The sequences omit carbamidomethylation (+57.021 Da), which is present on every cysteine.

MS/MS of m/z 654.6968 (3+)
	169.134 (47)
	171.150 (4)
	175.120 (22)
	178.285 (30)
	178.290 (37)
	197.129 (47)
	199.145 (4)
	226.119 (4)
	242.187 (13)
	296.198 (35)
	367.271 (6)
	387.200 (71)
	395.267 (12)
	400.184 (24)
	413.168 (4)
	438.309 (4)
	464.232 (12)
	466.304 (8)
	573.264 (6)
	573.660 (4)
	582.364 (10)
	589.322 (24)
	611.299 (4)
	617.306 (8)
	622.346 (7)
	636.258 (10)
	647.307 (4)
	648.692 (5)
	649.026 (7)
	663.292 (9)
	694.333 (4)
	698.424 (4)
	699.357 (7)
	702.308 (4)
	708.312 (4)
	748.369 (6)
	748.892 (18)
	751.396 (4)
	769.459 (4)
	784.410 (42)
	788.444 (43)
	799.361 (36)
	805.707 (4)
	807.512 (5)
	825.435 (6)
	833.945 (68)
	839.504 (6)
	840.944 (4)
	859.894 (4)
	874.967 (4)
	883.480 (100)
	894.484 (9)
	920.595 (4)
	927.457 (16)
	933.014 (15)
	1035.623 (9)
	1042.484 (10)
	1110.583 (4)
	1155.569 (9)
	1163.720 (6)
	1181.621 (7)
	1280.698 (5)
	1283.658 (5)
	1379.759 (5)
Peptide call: PVVVAVNKIDKPEADPDR 0.99
Precursor error: +5.3 ppm | Share of listed intensity explained: 82% | Protein match: Translation initiation factor IF-2 (infB, P0A706) | Residues: 492-509 | Organism: Escherichia coli | Precursor neutral mass: 1961.069 Da | Cleavage: one end was not made by the enzyme | Order not fixed by the main ion series: A14-D15, P16-D17
Peak assignments: 175.120 y1, 387.200 y3, 573.264 y5, 702.308 y6, 799.361 y7, 400.184 y7++, 927.457 y8, 464.232 y8++, 1042.484 y9, 1155.569 y10, 1283.658 y11, 699.357 y12++, 748.892 y13++, 784.410 y14++, 833.945 y15++, 883.480 y16++, 589.322 y16+++, 933.014 y17++, 622.346 y17+++, 197.129 b2, 296.198 b3, 395.267 b4, 466.304 b5, 807.512 b8, 920.595 b9, 1035.623 b10, 1163.720 b11, 582.364 b11++, 788.444 b15++, 894.484 b17++, 825.435 y15-NH3++, 874.967 y16-NH3++, 169.134 a2, 367.271 a4, 438.309 a5, 648.692 prec-H2O+++, 649.026 prec-NH3+++, 171.150 internal VV-CO, 199.145 internal VV, 242.187 internal KI, 413.168 internal PEAD

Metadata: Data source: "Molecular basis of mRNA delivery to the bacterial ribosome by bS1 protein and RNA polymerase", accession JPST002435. Material from Escherichia coli was analysed. The sample: fraction: peptide SEC fraction 8. The digest was prepared with trypsin. Mass spectrometer: Orbitrap Fusion Lumos. Fragmentation method: HCD.